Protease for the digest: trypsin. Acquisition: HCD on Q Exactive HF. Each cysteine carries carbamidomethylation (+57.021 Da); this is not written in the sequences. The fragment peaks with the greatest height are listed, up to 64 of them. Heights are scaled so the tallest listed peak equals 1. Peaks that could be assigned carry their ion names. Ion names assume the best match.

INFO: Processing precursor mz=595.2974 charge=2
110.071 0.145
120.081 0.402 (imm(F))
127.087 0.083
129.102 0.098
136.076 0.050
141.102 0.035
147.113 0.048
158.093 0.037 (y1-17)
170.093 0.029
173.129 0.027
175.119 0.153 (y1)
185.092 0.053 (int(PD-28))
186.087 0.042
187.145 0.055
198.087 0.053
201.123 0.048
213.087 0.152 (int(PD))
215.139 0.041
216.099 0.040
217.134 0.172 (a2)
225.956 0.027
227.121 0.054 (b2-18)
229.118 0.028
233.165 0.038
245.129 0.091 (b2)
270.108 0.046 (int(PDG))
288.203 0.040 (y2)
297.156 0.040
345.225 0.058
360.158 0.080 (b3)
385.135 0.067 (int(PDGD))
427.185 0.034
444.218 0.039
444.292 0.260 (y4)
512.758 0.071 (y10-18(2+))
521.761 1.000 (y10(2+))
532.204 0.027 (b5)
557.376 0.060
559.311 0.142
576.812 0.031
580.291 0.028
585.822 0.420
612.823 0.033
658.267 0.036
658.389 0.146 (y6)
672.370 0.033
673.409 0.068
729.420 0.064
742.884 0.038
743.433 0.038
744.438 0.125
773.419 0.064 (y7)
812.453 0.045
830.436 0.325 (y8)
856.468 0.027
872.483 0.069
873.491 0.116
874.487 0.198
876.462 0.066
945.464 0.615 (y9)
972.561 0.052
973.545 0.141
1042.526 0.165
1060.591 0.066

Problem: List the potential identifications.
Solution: FPDGDVDGVLR
Confidence in the match: 0.99

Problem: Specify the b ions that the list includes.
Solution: b2, b3 and b5.

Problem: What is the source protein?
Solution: 10-formyltetrahydrofolate dehydrogenase (ALDH1L2, A0A8D3E7Q4), residues 837 to 847 (not unique: other genes encoding it, 2).

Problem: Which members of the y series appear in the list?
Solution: y1, y2, y4, y6, y7, y8, y9 and y10.